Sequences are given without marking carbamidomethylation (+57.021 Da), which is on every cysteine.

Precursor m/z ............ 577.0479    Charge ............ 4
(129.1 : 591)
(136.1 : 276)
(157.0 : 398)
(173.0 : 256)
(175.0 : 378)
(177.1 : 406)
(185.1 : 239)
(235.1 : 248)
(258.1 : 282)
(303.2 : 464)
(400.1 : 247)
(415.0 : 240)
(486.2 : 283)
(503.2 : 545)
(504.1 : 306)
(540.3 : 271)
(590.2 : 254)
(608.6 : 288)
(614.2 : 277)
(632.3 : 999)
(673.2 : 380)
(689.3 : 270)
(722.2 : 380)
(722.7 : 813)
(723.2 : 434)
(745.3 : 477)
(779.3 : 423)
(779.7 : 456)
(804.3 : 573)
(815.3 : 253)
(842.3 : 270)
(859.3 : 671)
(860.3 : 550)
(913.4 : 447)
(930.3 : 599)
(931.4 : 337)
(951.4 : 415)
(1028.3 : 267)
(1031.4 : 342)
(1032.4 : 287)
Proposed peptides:
  VGTSDKPIDVDFTANIEAEKR (99%)
Chemical formula: C99H161N27O36
Intensity explained: 51%
Cleavages seen: 13 of 20
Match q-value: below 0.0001
Taxon: Trichodesmium erythraeum
Explained peaks: 129.1 -> a2, 157.0 -> b2, 173.0 -> b4^2, 175.0 -> y1, 258.1 -> b3, 303.2 -> y2, 400.1 -> b8^2, 486.2 -> y4-17, 503.2 -> y4, 590.2 -> y10^2, 614.2 -> y5-18, 632.3 -> y5, 745.3 -> y6, 842.3 -> y7-17, 859.3 -> y7 or y15^2, 913.4 -> b9, 930.3 -> y8, 931.4 -> y8 iso1, 1031.4 -> y9

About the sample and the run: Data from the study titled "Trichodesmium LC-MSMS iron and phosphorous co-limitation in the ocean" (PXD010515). Taxonomy: Trichodesmium erythraeum IMS101. Conditions of this sample: strain: IMS101. Digest: trypsin. Instrument = Orbitrap Fusion. Fragment tolerance: 0.5 m/z.